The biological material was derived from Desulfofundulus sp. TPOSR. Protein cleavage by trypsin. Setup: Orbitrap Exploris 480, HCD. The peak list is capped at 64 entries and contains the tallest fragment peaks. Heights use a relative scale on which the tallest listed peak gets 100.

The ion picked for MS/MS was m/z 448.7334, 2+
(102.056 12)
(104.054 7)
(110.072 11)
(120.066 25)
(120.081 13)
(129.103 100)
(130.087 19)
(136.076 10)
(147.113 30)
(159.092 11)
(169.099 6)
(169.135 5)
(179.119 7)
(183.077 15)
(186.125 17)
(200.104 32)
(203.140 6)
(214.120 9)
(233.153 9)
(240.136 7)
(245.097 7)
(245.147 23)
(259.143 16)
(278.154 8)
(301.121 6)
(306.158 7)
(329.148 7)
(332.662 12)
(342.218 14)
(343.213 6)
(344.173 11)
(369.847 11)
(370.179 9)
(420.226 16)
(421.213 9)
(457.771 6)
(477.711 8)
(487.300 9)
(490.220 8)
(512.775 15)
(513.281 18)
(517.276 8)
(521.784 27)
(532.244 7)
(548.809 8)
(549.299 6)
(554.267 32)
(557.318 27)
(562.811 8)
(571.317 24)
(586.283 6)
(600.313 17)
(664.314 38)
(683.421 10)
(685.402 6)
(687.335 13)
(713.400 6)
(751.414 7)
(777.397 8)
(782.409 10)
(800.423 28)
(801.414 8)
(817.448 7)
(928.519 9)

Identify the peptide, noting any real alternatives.
KFGSPM(+15.99)IT 0.95

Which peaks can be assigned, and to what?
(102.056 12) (y1-H2O)
(104.054 7) (immonium M)
(110.072 11) (unassigned)
(120.066 25) (y1)
(120.081 13) (immonium F)
(129.103 100) (unassigned)
(130.087 19) (unassigned)
(136.076 10) (unassigned)
(147.113 30) (unassigned)
(159.092 11) (unassigned)
(169.099 6) (unassigned)
(169.135 5) (unassigned)
(179.119 7) (unassigned)
(183.077 15) (unassigned)
(186.125 17) (unassigned)
(200.104 32) (unassigned)
(203.140 6) (unassigned)
(214.120 9) (unassigned)
(233.153 9) (y2)
(240.136 7) (unassigned)
(245.097 7) (unassigned)
(245.147 23) (unassigned)
(259.143 16) (b5^2)
(278.154 8) (unassigned)
(301.121 6) (unassigned)
(306.158 7) (unassigned)
(329.148 7) (unassigned)
(332.662 12) (b6^2)
(342.218 14) (unassigned)
(343.213 6) (unassigned)
(344.173 11) (unassigned)
(369.847 11) (unassigned)
(370.179 9) (unassigned)
(420.226 16) (b4)
(421.213 9) (unassigned)
(457.771 6) (unassigned)
(477.711 8) (unassigned)
(487.300 9) (unassigned)
(490.220 8) (unassigned)
(512.775 15) (unassigned)
(513.281 18) (unassigned)
(517.276 8) (b5)
(521.784 27) (unassigned)
(532.244 7) (unassigned)
(548.809 8) (unassigned)
(549.299 6) (unassigned)
(554.267 32) (unassigned)
(557.318 27) (unassigned)
(562.811 8) (unassigned)
(571.317 24) (unassigned)
(586.283 6) (unassigned)
(600.313 17) (b6-CH4SO)
(664.314 38) (b6)
(683.421 10) (unassigned)
(685.402 6) (unassigned)
(687.335 13) (unassigned)
(713.400 6) (b7-CH4SO)
(751.414 7) (unassigned)
(777.397 8) (b7)
(782.409 10) (unassigned)
(800.423 28) (unassigned)
(801.414 8) (unassigned)
(817.448 7) (unassigned)
(928.519 9) (unassigned)